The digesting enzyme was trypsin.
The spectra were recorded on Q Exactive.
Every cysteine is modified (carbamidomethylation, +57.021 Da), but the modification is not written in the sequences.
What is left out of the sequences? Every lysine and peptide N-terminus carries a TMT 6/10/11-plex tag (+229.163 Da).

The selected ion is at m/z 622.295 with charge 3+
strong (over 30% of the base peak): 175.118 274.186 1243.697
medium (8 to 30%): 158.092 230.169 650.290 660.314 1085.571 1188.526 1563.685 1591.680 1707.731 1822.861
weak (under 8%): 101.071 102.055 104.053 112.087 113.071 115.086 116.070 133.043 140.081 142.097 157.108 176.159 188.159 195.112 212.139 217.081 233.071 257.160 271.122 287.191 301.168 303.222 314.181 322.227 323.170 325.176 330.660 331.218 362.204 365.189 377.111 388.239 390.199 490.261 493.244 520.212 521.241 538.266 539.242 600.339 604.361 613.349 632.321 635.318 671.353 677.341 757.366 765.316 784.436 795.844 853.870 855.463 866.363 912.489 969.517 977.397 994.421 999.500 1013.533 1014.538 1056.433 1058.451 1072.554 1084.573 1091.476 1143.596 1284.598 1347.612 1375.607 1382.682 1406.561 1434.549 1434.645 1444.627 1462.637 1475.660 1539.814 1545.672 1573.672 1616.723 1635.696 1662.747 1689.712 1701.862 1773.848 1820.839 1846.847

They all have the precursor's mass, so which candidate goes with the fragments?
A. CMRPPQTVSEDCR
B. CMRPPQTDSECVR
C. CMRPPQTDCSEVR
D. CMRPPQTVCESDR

Choice C (CMRPPQTDCSEVR).

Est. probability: 99%
Marked peaks:
- y1, 175.118
- y2, 274.186
- y4, 490.261
- y5, 650.290
- y6, 765.316
- y7, 866.363
- y8, 994.421
- y9, 1091.476
- y10, 1188.526
- y12, 1475.660
- b1, 390.199
- b2, 521.241
- b3, 677.341
- b6, 999.500
- b9, 1375.607
- b10, 1462.637
- b11, 1591.680
- y1-18, 157.108
- y1-17, 158.092
- y2-17, 257.160
- y8-17, 977.397
- b3-17, 660.314
- b3-17^2, 330.660
- b4-17, 757.366
- b10-18, 1444.627
- b11-18, 1573.672
- a1, 362.204
- a2, 493.244
- a9, 1347.612
- a10, 1434.645
- a11, 1563.685
- int PPQ, 323.170
- int TDC, 377.111
- int PPQTD, 539.242
- Q immonium, 101.071
- E immonium, 102.055
- M immonium, 104.053
- R-17 immonium, 112.087
- C(cam) immonium, 133.043
- cleaved tag, 230.169